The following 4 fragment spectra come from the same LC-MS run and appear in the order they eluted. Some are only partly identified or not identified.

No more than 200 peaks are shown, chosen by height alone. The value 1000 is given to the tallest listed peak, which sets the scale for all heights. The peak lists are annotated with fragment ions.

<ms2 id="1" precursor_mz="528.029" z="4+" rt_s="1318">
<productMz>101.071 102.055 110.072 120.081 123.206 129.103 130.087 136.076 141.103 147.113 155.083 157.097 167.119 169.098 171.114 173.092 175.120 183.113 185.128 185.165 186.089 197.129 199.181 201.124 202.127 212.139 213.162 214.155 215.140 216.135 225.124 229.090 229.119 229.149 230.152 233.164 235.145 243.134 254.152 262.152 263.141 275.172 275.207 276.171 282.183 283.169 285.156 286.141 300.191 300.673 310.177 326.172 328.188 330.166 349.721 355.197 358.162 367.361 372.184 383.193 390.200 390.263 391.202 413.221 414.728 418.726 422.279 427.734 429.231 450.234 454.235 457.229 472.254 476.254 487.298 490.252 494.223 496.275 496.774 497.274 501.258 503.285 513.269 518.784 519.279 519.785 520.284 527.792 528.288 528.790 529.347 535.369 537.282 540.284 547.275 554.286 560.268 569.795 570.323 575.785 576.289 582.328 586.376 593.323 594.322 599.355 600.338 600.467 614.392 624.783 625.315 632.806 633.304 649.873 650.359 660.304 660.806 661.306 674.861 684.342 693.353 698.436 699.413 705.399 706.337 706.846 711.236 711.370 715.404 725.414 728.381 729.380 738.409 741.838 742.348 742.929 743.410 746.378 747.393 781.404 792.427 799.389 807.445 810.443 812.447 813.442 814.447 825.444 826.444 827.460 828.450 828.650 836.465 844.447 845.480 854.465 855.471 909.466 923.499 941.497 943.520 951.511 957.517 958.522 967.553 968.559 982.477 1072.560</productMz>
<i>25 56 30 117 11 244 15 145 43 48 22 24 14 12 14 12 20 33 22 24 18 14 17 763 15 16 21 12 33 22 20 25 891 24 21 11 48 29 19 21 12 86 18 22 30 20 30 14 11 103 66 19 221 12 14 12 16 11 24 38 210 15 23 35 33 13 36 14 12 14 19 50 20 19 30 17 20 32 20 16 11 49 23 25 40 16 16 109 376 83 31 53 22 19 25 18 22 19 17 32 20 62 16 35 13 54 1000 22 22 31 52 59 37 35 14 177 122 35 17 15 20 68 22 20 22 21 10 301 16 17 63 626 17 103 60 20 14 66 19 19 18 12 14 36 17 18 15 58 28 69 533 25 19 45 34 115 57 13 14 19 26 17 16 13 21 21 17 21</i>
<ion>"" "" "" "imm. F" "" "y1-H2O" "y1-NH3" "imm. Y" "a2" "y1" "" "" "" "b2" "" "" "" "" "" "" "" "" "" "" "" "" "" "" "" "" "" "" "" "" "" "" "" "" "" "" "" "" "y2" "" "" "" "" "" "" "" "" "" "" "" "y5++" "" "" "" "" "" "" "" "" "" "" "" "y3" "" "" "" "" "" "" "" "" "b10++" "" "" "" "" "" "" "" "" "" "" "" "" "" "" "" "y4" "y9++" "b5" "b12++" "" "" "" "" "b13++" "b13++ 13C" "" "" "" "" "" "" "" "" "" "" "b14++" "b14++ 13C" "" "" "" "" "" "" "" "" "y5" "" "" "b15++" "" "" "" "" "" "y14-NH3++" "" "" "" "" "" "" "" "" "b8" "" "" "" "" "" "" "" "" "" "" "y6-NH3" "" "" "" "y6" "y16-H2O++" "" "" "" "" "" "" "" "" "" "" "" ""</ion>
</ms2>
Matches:
- PANTRPGSPTGGGNFYIFKK (prob. 99%)
Molecular formula: C96H145N27O27 | Explained intensity: 18% | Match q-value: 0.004 | Protein match: ABC transporter, periplasmic substrate-binding protein (DVU_3162, Q725I7) | Location: 298-317

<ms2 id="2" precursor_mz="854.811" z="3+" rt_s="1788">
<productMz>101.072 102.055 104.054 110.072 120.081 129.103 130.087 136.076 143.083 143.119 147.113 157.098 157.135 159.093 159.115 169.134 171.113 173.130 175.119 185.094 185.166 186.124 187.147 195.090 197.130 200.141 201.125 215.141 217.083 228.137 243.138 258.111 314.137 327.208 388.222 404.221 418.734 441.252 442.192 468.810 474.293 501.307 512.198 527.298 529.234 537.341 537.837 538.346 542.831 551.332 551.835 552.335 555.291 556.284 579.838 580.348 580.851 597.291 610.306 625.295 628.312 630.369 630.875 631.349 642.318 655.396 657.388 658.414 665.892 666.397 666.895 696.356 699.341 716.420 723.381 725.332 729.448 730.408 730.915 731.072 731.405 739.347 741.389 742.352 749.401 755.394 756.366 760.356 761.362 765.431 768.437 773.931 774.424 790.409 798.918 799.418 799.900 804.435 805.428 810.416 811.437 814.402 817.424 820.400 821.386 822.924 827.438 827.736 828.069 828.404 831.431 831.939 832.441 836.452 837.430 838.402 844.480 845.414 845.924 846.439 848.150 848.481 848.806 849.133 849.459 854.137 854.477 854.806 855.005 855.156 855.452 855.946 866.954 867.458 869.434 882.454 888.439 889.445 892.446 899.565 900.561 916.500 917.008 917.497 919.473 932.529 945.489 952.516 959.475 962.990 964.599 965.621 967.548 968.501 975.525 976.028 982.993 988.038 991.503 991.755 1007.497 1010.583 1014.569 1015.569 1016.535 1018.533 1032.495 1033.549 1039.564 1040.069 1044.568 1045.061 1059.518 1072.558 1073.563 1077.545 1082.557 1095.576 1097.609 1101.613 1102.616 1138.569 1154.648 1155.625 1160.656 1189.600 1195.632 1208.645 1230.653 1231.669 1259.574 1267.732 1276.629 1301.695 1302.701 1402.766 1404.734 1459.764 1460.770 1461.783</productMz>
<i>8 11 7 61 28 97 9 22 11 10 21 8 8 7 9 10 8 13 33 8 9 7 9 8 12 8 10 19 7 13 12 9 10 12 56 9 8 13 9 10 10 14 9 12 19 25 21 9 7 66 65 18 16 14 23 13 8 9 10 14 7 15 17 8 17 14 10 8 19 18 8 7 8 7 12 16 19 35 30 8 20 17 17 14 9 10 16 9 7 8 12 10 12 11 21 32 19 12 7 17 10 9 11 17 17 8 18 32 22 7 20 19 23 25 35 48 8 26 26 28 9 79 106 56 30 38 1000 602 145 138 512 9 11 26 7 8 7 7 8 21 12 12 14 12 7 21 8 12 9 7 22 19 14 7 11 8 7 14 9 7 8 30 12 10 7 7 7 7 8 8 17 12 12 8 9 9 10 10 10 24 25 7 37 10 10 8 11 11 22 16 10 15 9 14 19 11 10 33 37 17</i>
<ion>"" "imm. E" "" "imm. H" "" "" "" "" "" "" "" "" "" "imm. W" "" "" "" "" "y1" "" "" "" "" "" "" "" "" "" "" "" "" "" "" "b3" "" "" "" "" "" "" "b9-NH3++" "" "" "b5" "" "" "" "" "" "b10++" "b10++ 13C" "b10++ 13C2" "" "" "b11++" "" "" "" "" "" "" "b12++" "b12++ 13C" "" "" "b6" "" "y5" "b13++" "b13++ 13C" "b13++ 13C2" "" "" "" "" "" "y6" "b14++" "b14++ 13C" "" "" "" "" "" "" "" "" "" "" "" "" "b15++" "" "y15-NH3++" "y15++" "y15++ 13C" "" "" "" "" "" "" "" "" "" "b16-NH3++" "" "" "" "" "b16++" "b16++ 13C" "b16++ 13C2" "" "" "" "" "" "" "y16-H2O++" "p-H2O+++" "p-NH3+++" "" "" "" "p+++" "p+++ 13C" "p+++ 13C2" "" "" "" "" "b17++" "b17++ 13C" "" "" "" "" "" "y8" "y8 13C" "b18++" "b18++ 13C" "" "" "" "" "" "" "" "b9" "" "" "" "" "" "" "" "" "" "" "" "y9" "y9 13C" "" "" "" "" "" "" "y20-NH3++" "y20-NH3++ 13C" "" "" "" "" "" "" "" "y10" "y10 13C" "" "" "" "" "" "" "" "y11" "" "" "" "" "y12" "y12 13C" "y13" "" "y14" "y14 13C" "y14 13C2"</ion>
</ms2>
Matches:
- RGIEAKPVLHGTAESDAVAAIWLR isolated at M+2 (prob. 99%)
Molecular formula: C114H186N34O33 | Explained intensity: 49% | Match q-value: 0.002 | Protein match: Sirohydrochlorin cobaltochelatase CbiKP (cbiKp, Q72EC8) | Location: 264-287

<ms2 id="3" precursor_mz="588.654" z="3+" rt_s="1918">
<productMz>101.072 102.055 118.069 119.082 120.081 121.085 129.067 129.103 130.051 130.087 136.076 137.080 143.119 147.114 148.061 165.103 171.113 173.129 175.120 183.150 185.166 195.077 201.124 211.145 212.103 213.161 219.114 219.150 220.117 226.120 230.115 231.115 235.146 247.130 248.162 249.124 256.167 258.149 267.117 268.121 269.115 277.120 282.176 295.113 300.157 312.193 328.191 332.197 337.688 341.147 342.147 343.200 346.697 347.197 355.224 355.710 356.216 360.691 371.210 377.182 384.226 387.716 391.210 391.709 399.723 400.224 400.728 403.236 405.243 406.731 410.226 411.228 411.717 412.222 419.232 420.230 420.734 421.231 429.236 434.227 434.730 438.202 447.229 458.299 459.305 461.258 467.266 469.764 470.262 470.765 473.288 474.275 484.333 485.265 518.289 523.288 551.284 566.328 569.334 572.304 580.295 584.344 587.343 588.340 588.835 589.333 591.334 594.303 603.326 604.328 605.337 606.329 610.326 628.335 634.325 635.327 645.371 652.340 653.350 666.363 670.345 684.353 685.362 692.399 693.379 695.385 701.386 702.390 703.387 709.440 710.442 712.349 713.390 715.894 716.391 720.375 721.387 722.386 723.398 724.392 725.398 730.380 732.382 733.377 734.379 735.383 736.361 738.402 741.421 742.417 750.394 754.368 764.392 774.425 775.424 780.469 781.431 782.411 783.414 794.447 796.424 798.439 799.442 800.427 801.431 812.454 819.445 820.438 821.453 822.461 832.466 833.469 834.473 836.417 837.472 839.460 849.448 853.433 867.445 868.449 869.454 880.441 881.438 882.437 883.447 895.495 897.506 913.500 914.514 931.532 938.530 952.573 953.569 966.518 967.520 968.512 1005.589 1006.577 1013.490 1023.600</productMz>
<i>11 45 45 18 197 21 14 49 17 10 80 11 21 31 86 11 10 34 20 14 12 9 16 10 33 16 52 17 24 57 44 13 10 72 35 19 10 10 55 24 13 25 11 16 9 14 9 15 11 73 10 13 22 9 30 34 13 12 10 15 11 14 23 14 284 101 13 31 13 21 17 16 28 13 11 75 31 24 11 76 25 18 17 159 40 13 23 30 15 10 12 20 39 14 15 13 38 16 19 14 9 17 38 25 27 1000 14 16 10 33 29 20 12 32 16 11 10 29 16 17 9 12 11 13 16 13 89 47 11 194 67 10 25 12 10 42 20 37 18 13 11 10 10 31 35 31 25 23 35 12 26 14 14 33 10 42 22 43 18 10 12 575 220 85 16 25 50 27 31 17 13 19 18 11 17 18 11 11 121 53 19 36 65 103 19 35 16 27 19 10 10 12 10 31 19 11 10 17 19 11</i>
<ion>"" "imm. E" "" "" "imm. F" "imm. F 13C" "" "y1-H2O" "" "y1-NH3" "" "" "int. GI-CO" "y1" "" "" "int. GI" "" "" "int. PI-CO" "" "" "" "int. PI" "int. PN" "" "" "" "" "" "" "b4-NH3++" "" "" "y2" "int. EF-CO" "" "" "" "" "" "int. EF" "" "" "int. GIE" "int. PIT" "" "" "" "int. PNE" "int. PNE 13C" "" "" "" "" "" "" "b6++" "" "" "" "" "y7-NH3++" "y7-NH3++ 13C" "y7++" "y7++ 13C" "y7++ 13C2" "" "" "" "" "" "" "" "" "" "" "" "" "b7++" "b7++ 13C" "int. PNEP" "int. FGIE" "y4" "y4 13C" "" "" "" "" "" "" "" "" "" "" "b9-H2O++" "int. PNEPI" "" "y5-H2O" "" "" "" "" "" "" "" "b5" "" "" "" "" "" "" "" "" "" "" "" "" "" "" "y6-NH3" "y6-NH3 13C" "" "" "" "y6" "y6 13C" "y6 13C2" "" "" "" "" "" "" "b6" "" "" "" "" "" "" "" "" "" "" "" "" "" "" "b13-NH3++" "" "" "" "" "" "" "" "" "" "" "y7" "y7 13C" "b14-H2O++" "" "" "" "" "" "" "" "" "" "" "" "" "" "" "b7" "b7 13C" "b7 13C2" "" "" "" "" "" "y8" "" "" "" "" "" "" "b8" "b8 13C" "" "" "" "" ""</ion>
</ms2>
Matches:
- MK[Methyl]FGIEFVPNEPITK (prob. 80%)
- other (prob. 20%)

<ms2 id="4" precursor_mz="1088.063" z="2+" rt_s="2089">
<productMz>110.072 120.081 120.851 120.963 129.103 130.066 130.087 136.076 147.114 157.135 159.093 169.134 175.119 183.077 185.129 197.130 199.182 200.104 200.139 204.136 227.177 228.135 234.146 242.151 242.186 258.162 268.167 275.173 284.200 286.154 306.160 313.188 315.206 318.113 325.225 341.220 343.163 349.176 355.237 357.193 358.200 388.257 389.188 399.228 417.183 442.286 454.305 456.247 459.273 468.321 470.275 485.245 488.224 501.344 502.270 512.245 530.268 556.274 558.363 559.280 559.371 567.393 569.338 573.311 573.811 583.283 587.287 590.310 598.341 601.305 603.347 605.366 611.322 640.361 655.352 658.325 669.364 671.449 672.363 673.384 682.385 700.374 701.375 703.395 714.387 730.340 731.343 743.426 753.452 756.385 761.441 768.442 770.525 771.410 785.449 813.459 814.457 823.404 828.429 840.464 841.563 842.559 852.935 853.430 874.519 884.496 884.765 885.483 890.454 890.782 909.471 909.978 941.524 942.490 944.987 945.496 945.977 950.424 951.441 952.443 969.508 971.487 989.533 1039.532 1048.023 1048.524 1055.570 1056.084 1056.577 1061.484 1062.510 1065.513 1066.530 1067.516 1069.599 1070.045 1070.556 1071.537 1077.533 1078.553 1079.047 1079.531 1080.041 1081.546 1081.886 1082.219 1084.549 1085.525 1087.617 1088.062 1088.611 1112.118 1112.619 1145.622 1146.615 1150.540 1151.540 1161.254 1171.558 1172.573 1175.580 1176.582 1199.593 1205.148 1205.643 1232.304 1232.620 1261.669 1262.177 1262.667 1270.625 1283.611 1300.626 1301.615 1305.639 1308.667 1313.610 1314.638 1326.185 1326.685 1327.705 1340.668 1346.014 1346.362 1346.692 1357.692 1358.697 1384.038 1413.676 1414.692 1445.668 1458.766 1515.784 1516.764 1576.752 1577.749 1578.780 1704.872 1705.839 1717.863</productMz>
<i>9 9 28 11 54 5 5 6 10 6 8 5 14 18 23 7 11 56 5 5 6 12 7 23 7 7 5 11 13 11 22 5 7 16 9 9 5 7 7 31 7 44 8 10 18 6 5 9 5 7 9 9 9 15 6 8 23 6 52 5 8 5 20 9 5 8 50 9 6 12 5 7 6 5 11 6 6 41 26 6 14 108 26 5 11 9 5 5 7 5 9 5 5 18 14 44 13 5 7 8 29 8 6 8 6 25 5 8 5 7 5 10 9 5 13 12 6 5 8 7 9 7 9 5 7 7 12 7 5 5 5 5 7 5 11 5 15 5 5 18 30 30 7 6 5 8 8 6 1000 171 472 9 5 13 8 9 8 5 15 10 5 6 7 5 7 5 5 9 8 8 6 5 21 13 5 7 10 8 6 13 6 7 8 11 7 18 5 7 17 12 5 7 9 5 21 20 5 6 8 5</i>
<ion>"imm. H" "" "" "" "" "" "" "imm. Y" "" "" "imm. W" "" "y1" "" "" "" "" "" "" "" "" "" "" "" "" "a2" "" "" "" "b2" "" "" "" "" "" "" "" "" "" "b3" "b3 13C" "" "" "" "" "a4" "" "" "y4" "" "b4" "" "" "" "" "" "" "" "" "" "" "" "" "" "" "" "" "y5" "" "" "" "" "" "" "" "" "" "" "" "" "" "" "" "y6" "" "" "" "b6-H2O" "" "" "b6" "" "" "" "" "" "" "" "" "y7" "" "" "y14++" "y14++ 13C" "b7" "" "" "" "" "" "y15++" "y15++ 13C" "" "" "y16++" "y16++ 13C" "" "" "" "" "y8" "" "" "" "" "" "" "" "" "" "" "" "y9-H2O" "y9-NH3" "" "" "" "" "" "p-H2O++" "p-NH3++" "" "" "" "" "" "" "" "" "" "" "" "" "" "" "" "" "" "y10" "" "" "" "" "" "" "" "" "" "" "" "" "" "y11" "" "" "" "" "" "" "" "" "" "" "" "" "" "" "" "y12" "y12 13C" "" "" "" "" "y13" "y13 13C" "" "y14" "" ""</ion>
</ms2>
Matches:
- WVALKYLESDEHIMNLGR isolated at M+1 (prob. 95%)
Molecular formula: C98H152N26O28S | Explained intensity: 10% | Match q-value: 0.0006 | Protein match: Ferrous iron transport protein B (feoB, Q728N2) | Location: 208-225

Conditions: The study covers Nitratidesulfovibrio vulgaris str. Hildenborough and Methanococcus maripaludis S2. Conditions of this sample: material: whole cells; medium: CCMA medium, anaerobic, 37 °C; time: stationary phase. Protein digestion was performed with trypsin. Instrument: Orbitrap Exploris 480, HCD.